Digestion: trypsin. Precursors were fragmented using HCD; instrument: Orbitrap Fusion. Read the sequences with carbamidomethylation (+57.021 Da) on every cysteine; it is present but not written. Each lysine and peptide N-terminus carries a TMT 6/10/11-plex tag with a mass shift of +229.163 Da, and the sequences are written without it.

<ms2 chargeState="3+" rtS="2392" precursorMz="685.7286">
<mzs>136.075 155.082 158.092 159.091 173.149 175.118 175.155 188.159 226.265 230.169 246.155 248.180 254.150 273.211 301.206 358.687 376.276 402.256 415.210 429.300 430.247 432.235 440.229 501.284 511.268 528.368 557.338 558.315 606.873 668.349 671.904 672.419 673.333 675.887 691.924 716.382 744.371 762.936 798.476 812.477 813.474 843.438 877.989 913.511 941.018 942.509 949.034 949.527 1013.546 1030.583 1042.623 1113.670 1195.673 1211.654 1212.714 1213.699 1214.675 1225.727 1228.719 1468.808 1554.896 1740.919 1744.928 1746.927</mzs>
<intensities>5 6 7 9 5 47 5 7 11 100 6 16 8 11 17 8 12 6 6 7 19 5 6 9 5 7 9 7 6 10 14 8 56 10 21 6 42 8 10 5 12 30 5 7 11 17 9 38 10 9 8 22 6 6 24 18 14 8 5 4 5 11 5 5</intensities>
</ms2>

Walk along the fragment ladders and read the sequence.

The precursor ion at m/z 685.7286 carries charge 3+, so its neutral mass is 2054.164 Da.

y ions, from the C-terminus, starting at water plus a proton (19.018):
y1 175.118: +156.100 = R
y2 246.155: +71.037 = A
y3 432.235: +186.080 = W
y? 1042.623: +610.388 = an unassigned stretch
y? 1113.670: +71.047 = A
y? 1554.896: +441.226 = an unassigned stretch
Whole peptide (MH+) minus the last y ion: 500.28 = a gap that could be D + R, after taking off the terminal +229.16

b series | from N-terminus | start H+ (1.007):
b1 301.206: +300.199 = A with the terminal +229.16
b2 430.247: +129.041 = E
b3 501.284: +71.037 = A
b5 673.333: +172.049 = a gap that could be D + G
b6 744.371: +71.038 = A
b7 843.438: +99.067 = V
b8 942.509: +99.071 = V
b9 1013.546: +71.037 = A

Putting the steps together: AEA[172.049]AVVA[610.388]WAR. This is not a full sequence.

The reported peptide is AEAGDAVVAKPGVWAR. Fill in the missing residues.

GD accounts for the 172.049 gap (calc. 172.048).
K(tmt)PGV accounts for the 610.388 gap (calc. 610.401).
Total: 2054.168 Da calculated, 2054.164 Da from the precursor.

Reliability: high, 99%
Matched peaks: 175.12 = y1, 246.16 = y2, 432.24 = y3, 1042.62 = y7, 1113.67 = y8, 557.34 = y8++, 606.87 = y9++, 691.92 = y11++, 1554.90 = y13, 813.47 = y14++, 877.99 = y15++, 301.21 = b1, 430.25 = b2, 501.28 = b3, 673.33 = b5, 744.37 = b6, 843.44 = b7, 942.51 = b8, 1013.55 = b9, 762.94 = b12++, 812.48 = b13++, 158.09 = y1-NH3, 415.21 = y3-NH3, 668.35 = y6-NH3, 273.21 = a1, 402.26 = a2, 155.08 = internal-PG, 254.15 = internal-PGV, 429.30 = internal-AK, 440.23 = internal-PGVW, 511.27 = internal-PGVWA, 528.37 = internal-VAK, 159.09 = imm W, 230.17 = intact tag